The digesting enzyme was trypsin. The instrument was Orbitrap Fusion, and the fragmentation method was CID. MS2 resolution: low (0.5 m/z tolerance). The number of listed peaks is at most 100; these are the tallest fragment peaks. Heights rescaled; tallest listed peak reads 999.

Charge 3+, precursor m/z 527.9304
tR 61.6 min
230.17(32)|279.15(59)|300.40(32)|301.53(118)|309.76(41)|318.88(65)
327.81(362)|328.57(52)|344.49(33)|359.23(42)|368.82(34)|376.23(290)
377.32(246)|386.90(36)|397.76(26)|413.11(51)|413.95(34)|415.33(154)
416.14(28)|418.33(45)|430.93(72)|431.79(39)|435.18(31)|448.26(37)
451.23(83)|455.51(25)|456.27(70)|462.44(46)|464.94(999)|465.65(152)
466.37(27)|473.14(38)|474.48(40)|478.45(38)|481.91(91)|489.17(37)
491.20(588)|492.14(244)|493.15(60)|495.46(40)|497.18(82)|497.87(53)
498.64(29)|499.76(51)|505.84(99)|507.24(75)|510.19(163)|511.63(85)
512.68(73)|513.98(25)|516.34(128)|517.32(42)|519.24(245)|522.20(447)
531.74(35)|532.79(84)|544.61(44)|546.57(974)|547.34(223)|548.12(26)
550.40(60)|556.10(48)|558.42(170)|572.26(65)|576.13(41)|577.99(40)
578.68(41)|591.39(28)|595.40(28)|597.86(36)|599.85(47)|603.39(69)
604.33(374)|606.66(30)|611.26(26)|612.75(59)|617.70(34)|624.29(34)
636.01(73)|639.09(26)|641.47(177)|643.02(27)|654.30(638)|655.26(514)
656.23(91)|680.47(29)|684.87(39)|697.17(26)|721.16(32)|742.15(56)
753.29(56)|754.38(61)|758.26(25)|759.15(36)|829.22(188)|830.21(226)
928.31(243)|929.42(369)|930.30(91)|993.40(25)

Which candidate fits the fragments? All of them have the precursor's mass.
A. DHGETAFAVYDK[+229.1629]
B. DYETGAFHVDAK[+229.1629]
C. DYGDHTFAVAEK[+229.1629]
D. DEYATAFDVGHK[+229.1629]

Choice A (DHGETAFAVYDK[+229.1629]). The counts of b and y ions that match are 18 for A, 4 for B, 8 for C and 3 for D.

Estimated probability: 99%
Peak labels:
376.23 y1
491.20 y2
654.30 y3
327.81 y3++
753.29 y4
572.26 y8++
611.26 b6
758.26 b7
829.22 b8
415.33 b8++
928.31 b9
464.94 b9++
546.57 b10++
492.14 y2 iso1